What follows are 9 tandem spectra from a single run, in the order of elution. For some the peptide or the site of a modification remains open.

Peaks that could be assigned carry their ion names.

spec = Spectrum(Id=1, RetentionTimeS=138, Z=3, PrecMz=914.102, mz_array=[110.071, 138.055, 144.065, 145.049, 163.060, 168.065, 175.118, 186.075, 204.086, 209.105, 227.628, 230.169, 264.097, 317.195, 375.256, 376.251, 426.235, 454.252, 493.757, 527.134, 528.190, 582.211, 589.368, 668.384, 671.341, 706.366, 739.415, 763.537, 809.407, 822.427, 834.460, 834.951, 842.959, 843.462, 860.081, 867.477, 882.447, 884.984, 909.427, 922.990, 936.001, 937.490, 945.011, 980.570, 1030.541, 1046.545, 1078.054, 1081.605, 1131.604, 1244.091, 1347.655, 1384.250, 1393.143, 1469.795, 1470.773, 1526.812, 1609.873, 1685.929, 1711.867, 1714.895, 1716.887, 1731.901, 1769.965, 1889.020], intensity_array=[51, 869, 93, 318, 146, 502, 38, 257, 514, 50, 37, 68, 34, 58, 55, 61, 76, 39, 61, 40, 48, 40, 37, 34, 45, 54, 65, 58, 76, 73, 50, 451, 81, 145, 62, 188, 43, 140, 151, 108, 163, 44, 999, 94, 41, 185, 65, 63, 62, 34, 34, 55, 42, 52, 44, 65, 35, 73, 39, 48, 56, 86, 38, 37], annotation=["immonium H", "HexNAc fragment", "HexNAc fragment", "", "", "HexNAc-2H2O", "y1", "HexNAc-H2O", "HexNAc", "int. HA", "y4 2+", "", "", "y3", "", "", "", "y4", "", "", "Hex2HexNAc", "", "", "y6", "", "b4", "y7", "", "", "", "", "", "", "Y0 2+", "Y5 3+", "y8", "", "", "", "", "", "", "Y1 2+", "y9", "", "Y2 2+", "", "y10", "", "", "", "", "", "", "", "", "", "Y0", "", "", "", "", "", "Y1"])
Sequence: (tmtpro)-DN(HexNAc2Hex4)ATLQATLHAAR
Est. probability: 90%
Monoisotopic mass: 2739.2882 Da
Order taken from the database: D1-A3, T8-L9

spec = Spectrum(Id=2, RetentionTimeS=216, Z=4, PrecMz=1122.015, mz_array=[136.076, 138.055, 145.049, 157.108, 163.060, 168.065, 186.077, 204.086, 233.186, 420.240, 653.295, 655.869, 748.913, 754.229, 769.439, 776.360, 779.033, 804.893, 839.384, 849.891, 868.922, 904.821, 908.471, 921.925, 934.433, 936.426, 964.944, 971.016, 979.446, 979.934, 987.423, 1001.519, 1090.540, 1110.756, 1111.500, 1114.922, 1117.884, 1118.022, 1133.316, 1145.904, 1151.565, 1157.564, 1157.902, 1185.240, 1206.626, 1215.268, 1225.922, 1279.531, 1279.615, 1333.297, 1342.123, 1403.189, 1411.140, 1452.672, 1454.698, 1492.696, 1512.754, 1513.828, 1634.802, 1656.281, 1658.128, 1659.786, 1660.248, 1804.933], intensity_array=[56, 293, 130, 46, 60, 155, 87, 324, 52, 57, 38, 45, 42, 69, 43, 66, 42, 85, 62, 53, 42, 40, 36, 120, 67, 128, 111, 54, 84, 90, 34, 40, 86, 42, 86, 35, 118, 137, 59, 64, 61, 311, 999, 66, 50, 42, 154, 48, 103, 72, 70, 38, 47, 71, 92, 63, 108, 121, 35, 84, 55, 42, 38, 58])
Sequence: not identified

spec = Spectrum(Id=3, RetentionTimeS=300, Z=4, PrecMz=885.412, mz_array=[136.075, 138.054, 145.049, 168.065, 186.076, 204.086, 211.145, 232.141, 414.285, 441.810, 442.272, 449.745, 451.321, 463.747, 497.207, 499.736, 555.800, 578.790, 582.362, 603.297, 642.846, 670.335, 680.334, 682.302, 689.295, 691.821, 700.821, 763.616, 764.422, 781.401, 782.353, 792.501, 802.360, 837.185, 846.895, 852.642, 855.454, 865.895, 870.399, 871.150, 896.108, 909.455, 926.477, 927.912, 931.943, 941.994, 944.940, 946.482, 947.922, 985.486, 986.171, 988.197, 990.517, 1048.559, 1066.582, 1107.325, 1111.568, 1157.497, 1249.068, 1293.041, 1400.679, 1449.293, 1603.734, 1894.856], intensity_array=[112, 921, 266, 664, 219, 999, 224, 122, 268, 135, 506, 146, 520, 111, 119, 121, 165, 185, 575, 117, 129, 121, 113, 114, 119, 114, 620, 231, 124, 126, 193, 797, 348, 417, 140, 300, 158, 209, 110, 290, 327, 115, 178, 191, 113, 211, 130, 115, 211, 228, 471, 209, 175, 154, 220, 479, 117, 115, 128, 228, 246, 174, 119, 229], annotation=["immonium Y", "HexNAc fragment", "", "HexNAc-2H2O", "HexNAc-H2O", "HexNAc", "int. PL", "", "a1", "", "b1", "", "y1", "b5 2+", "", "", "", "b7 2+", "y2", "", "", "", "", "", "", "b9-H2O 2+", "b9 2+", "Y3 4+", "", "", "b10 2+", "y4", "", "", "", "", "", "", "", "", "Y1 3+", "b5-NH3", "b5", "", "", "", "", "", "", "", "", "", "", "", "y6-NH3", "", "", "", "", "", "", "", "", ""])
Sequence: (tmtpro)-HPC(cam)N(HexNAc2Hex4)ITEEDYQPLMK(tmtpro) picked at isotope +1
Est. probability: 90%
Monoisotopic mass: 3536.6182 Da
Order taken from the database: P2-I5, T6-E7, E8-D9, P12-L13

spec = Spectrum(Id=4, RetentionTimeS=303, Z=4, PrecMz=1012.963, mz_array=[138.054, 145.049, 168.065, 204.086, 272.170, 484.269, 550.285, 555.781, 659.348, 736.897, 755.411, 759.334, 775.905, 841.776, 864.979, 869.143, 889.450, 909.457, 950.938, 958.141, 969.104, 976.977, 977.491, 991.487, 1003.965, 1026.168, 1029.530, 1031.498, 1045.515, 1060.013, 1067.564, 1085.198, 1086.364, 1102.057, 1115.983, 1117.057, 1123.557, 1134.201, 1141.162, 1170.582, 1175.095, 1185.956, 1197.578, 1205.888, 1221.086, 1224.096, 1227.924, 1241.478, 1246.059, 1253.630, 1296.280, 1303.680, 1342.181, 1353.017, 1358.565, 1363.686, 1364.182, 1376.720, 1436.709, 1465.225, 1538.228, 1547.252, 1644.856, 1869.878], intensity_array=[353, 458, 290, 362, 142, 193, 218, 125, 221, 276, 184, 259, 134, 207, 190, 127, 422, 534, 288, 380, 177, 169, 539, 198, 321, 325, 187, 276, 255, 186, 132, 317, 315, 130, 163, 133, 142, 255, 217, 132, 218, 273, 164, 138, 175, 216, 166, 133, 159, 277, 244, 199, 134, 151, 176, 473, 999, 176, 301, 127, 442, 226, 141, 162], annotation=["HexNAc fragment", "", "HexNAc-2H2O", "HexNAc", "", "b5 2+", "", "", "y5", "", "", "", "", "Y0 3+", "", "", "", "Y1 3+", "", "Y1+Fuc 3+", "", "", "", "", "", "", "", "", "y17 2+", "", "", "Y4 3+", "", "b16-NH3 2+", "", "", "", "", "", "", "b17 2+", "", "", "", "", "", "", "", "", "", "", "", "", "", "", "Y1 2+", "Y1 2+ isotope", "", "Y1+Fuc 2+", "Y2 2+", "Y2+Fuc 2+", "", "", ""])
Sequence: (tmtpro)-EDVYRN(HexNAc2Hex6Fuc1)HSIFLADINQER picked at isotope +1
Est. probability: 90%
Monoisotopic mass: 4046.8174 Da
Order taken from the database: D2-R5, N6-D13, I14-E17

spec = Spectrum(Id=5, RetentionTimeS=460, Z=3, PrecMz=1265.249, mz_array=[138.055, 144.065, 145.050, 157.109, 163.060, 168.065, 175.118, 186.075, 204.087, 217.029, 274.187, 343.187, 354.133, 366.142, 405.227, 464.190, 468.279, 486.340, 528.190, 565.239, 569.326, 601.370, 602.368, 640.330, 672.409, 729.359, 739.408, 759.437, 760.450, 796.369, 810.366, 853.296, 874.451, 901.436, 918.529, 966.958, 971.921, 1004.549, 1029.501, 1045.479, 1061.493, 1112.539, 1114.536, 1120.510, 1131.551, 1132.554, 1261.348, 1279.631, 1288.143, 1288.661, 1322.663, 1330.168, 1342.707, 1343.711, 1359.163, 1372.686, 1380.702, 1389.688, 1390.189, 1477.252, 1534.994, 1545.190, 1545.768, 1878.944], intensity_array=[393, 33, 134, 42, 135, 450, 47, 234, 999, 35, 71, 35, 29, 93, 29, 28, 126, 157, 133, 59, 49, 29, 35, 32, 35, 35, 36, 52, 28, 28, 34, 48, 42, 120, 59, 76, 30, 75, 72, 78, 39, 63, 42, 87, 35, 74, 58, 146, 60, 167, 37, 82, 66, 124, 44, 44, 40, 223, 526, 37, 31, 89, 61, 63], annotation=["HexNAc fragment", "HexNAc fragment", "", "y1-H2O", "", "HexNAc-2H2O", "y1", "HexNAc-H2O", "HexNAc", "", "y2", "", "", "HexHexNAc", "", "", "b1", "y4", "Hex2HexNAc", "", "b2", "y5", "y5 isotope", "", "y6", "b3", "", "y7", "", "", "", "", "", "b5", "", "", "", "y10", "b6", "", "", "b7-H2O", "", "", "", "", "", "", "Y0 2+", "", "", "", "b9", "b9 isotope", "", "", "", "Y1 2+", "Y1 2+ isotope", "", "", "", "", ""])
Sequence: (tmtpro)-YTC(cam)TAQTIVDN(HexNAc2Hex5)SSASADLVVR picked at isotope +2
Est. probability: 90%
Monoisotopic mass: 3790.7149 Da
Order taken from the database: T4-A5, T7-V9, D10-N11, S12-A14, L18-V19

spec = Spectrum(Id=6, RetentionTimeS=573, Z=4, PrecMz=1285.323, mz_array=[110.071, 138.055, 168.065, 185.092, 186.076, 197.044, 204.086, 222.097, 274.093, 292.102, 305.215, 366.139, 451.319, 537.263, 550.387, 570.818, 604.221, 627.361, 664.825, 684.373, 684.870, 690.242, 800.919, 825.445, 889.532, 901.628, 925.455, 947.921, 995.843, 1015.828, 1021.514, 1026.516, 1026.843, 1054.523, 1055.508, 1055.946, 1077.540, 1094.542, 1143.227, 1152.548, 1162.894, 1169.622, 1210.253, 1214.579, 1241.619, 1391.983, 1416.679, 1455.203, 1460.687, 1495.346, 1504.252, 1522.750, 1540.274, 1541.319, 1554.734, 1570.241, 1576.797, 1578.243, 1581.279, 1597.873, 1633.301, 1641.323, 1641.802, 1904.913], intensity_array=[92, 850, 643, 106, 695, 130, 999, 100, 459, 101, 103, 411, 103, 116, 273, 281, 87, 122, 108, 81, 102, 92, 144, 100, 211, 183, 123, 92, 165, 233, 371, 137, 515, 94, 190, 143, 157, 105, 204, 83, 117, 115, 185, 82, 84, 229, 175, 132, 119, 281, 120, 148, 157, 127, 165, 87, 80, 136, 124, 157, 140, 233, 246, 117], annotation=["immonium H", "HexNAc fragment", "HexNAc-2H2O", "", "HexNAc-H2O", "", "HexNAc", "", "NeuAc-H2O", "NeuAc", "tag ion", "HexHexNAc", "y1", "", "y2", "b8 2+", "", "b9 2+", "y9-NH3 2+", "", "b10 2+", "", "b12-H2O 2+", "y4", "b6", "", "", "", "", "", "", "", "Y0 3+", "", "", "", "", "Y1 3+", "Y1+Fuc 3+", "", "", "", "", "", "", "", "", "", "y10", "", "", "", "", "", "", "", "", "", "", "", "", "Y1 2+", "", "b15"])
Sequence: (tmtpro)-DGSIVIHNLDYSDN(HexNAc4Hex5Fuc1NeuAc1)GTFTC(cam)DVK(tmtpro)
Est. probability: 90%
Monoisotopic mass: 5137.2610 Da
Order taken from the database: D1-I6, H7-N8, Y11-S12, D13-G15, T16-T18, C19-D20

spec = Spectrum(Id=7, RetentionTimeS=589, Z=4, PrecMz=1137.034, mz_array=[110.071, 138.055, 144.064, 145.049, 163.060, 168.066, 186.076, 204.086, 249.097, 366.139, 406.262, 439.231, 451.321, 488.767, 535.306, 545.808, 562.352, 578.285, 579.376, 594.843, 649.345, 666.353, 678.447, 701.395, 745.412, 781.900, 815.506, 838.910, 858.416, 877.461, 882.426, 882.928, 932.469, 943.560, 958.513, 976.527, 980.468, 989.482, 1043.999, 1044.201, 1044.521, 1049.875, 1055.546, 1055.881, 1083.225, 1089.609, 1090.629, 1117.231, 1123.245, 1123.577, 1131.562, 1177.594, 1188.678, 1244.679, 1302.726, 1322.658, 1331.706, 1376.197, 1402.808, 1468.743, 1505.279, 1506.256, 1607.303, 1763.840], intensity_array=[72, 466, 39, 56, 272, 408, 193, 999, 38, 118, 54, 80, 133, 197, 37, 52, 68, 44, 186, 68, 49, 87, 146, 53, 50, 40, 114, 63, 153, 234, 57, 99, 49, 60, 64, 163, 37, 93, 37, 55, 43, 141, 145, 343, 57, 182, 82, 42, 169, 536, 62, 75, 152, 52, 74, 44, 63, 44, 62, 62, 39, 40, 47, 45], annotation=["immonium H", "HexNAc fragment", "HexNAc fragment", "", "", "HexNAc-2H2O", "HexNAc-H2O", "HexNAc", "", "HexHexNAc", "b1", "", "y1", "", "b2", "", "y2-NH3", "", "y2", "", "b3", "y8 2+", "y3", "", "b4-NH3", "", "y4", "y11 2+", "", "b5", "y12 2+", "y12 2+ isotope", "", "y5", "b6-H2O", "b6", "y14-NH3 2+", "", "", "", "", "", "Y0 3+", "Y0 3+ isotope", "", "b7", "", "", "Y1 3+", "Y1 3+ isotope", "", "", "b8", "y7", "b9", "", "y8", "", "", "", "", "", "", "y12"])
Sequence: (tmtpro)-TENLDVIVN(HexNAc2Hex6)VSDTESWDQHVQK(tmtpro) picked at isotope +2
Est. probability: 90%
Monoisotopic mass: 4542.1040 Da
Order taken from the database: L4-D5, D12-E14, W16-D17

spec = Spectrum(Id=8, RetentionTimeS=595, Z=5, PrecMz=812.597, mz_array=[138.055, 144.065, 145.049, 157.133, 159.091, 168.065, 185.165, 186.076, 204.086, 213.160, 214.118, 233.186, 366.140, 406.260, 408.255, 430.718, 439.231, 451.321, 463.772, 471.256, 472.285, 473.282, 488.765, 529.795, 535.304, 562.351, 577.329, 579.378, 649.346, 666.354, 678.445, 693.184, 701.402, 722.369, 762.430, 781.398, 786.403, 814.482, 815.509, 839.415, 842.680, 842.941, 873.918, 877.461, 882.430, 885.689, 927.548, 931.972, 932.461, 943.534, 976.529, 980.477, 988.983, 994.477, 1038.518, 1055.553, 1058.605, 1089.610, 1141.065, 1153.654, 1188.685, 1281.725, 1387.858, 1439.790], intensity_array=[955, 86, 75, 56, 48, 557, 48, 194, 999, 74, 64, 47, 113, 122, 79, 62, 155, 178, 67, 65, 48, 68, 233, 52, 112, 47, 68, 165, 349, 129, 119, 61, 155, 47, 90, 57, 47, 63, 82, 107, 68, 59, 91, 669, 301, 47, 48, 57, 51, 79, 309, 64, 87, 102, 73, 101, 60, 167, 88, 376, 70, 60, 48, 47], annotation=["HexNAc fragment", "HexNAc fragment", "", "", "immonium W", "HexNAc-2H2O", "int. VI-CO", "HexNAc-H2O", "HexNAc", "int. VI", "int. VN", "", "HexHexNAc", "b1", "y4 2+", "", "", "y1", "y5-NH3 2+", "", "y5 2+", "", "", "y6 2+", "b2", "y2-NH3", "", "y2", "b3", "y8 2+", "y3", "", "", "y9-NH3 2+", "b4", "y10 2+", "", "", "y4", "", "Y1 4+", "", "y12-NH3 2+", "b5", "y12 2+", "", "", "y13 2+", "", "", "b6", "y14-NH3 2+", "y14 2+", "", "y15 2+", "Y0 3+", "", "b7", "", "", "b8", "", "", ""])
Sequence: (tmtpro)-TENLDVIVN(HexNAc2Hex3)VSDTESWDQHVQK(tmtpro) picked at isotope +2
Est. probability: 90%
Monoisotopic mass: 4055.9455 Da
Order taken from the database: S11-D12, T13-E14, S15-W16

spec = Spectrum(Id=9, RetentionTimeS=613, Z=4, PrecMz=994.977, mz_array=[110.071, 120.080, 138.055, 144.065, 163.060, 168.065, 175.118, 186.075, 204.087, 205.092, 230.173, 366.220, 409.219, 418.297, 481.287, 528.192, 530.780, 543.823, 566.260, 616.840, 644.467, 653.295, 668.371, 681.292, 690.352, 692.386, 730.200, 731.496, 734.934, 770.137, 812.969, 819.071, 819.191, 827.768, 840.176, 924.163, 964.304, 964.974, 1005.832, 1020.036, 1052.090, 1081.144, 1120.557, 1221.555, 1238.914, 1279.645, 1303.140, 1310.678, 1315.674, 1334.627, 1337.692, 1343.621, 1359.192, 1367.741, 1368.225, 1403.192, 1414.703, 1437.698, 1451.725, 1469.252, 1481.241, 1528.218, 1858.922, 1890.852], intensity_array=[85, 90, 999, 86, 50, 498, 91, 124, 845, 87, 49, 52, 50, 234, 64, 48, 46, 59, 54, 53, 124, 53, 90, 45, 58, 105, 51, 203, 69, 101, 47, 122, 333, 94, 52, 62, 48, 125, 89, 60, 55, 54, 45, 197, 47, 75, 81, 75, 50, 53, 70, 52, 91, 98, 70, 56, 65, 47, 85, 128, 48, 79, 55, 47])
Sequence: unassigned

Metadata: The sample was prepared from Homo sapiens. Conditions of this sample: run type: fraction series; material: spinal cord tissue; extract: high-pH reversed-phase peptide fraction; fraction: 62. Proteins were digested with trypsin. Acquisition details: instrument Orbitrap Astral, fragmentation HCD.